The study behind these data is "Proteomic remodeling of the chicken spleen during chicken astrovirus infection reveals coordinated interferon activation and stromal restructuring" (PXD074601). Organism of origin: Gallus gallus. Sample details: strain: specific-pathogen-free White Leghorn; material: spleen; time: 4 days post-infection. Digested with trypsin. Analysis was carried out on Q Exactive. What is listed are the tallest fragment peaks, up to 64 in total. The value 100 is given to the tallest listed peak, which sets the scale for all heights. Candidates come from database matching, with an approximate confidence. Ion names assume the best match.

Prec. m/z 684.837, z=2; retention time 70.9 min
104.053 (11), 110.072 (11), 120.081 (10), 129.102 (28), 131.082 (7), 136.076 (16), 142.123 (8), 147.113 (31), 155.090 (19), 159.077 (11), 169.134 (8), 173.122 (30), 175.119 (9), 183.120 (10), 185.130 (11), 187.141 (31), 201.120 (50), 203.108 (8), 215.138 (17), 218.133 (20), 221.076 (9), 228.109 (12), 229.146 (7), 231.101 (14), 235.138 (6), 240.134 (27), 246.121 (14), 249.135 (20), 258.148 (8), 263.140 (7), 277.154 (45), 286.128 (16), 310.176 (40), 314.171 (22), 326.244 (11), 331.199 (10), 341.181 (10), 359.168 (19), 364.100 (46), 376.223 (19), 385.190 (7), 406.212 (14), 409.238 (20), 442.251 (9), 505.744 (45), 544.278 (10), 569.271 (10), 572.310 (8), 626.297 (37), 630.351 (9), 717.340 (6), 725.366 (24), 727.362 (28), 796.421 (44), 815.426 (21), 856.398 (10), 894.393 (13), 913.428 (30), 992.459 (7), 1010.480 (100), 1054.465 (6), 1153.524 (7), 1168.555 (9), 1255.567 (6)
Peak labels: 147.113 [y1 +K], 406.212 [y4 +GMA], 569.271 [y5 +Y], 626.297 [y6 +G], 725.366 [y7 +V], 856.398 [y8 +M], 913.428 [y9 +G], 1010.480 [y10 +P], 505.744 [y10++], 1168.555 [y12 +GT], 258.148 [b3 +LSG], 129.102 [y1-H2O], 240.134 [b3-H2O], 341.181 [b4-H2O], 385.190 [int. PGMV], 104.053 [immonium M], 136.076 [immonium Y]
ID: LSGTPGMVGYGMAK (confidence 99%)
PTMs: none; Chemical formula: C59H97N15O18S2; Monoisotopic mass: 1367.6577 Da; Share of listed intensity explained: 35%; Bond coverage: 10 of 13; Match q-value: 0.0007; Protein match: Dihydropteridine reductase (QDPR, A0A8V0Y9C4); Taxon: Gallus gallus